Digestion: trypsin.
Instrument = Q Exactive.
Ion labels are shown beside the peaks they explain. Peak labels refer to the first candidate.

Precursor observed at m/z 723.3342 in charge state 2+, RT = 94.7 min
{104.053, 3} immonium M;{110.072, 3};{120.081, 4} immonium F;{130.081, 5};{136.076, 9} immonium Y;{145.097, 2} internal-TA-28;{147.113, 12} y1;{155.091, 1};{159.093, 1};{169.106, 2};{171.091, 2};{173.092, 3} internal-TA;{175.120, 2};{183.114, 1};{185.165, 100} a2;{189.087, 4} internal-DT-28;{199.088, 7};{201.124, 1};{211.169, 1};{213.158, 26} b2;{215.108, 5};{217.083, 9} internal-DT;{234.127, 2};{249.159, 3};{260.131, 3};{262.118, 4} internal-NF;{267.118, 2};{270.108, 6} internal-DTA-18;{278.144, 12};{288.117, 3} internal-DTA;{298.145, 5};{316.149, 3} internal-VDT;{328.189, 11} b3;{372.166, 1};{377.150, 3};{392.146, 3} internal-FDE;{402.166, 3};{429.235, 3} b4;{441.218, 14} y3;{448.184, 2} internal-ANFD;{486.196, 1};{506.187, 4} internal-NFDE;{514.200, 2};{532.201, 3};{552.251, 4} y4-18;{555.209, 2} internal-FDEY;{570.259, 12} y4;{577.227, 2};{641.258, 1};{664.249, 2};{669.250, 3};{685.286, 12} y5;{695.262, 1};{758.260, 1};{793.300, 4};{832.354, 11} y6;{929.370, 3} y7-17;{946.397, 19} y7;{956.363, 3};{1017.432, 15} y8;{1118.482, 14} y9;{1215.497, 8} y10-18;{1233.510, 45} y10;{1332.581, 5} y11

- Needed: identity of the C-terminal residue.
  Lysine [K].

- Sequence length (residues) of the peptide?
  It has 12 residues.

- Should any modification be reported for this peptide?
  Negative.

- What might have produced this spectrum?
  LVDTANFDEYMK
Confidence: confident, 99%